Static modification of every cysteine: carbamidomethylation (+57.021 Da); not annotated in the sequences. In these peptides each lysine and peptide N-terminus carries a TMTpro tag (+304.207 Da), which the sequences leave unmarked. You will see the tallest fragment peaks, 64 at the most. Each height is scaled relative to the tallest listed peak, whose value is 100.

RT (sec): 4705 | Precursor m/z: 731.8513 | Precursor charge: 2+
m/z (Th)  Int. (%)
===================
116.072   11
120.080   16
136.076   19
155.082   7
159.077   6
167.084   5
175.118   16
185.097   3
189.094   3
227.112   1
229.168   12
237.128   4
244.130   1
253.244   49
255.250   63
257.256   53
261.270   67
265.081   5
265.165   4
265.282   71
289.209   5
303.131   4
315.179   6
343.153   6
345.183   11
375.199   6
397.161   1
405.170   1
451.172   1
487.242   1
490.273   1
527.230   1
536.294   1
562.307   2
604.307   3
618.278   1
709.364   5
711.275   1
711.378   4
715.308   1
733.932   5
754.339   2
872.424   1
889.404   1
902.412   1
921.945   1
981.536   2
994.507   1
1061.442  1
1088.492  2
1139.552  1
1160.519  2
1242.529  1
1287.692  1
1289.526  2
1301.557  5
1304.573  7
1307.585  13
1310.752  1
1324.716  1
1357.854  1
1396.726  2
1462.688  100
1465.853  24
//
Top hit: PCFYTDAER [favoured, 65%] or anything else [outside chance, 35%]
What each peak is:
m/z 175.118: y1
m/z 375.199: y3
m/z 754.339: y6
m/z 1061.442: y8
m/z 562.307: b2
m/z 709.364: b3
m/z 872.424: b4
m/z 1088.492: b6
m/z 1462.688: parent
m/z 120.080: imm. F
m/z 136.076: imm. Y

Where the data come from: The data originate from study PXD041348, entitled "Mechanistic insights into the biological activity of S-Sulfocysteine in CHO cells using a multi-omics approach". organism=Cricetulus griseus. The sample: run type: fraction series; strain: CHO-K1 GS; material: cells; extract: tryptic peptides, high pH reversed-phase fraction; fraction: fraction 2. enzyme=trypsin. Measured on timsTOF Pro.